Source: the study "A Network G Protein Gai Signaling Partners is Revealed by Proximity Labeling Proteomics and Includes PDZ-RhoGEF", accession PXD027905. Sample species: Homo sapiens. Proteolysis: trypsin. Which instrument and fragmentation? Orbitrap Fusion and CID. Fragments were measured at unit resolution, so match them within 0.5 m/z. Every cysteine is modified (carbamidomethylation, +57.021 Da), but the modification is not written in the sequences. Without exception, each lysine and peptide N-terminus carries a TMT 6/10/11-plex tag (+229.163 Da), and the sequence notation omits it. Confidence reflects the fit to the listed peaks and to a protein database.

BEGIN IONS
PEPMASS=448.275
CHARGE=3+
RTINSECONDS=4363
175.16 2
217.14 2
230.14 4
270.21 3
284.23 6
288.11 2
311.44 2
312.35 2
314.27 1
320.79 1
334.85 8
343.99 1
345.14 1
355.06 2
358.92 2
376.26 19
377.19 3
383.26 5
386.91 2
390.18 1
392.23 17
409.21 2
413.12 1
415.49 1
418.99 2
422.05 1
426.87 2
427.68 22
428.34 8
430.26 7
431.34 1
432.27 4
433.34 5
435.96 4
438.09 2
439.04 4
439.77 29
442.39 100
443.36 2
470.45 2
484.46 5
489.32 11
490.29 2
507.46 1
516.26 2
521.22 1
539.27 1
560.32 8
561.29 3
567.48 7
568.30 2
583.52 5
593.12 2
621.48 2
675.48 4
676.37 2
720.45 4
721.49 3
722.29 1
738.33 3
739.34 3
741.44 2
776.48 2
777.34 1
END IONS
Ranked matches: {"SLHTDALK": 0.99}
Chemical formula: C54[13C]8H105N13[15N]2O17
Theoretical neutral mass: 1341.8022 Da
Matched intensity: 57%
Source protein: Inactive tyrosine-protein kinase PEAK1 (PEAK1, Q9H792)
Location: 1292-1299
Taxon: Homo sapiens
Order taken from the database: S1-L2, H3-T4
Annotation:
376.26	y1
489.32	y2
560.32	y3
675.48	y4
430.26	b2
334.85	b4^2
392.23	b5^2
427.68	b6^2
442.39	parent-H2O^3
377.19	y1 M+1
431.34	b2 M+1
490.29	y2 M+1
561.29	y3 M+1
676.37	y4 M+1